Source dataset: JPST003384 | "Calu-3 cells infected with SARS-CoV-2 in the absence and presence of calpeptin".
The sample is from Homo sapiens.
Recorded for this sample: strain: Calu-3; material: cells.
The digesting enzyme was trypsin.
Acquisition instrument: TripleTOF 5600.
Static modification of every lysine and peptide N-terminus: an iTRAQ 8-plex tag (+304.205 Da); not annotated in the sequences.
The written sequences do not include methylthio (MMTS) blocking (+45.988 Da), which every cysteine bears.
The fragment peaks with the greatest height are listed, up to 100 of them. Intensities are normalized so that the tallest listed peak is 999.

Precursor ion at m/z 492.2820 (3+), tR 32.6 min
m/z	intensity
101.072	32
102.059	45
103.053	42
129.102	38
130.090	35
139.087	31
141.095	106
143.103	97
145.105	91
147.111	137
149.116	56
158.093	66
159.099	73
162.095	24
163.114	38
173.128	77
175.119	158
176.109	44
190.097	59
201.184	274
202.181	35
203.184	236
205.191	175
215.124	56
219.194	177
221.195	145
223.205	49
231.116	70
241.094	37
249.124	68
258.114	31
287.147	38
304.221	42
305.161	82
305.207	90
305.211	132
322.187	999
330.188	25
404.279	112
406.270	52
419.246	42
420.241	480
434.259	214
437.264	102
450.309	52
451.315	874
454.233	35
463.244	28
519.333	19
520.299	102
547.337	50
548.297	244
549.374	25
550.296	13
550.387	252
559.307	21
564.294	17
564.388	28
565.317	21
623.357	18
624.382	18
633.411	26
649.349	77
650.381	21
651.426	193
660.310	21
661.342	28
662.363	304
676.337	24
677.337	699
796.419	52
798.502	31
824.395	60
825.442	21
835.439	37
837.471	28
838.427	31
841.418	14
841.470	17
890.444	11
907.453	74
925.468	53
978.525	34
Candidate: DQEFTVK (99%)
Elemental formula: C52[13C]14H107N15[15N]2O20; Precursor error: -3.2 ppm; Matched intensity: 38%; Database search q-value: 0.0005; Protein's organism: Homo sapiens; Precursor neutral mass: 1473.824 Da; Stretches of unproven order: none
Peak annotations: 451.315 y1+, 550.387 y2+, 651.426 y3+, 798.502 y4+, 420.241 b1+, 548.297 b2+, 677.337 b3+, 824.395 b4+, 925.468 b5+, 660.310 b3-NH3+, 907.453 b5-H2O+, 520.299 a2+, 649.349 a3+, 305.211 tag ion